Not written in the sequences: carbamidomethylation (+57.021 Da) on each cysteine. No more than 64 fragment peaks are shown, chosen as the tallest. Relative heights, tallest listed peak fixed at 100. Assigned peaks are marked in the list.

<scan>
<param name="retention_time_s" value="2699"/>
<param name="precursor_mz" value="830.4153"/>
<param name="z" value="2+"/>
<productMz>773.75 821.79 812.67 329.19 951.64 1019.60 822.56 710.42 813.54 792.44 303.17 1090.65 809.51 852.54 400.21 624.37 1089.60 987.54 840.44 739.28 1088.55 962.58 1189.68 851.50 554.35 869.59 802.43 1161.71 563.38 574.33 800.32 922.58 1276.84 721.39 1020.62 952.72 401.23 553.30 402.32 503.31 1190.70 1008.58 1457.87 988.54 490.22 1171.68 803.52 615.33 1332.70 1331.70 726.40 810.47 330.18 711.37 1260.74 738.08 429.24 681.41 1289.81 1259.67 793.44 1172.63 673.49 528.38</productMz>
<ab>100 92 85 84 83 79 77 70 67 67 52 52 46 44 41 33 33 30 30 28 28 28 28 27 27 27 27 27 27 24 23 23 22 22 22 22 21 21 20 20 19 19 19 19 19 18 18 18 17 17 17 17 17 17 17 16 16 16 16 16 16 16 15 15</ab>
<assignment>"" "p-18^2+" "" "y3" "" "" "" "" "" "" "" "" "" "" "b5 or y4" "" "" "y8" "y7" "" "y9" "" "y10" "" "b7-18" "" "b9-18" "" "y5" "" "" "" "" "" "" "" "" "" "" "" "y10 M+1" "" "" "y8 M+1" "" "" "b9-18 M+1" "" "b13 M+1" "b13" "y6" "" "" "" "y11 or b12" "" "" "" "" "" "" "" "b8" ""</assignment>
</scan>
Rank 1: LAGTGATTFNYYAPGR (prob. 0.99)
Theoretical neutral mass: 1658.8053 Da
Error: +6.5 ppm
Matched intensity: 27%
Cleavages seen: 7 of 15
Protein match: 2'-5' RNA ligase family protein (L860_07170, A0A9X5LTZ4)
Protein positions: 121-136
Taxon: Cutibacterium granulosum
Observed mass: 1658.816 Da
Order taken from the database: L1-A6, Y12-A13, P14-R16

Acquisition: The specimen is from Cutibacterium granulosum DSM 20700. Proteins were subjected to digestion with trypsin. Measured on Orbitrap Fusion Lumos (CID). Fragments were measured at unit resolution, so match them within 0.5 m/z.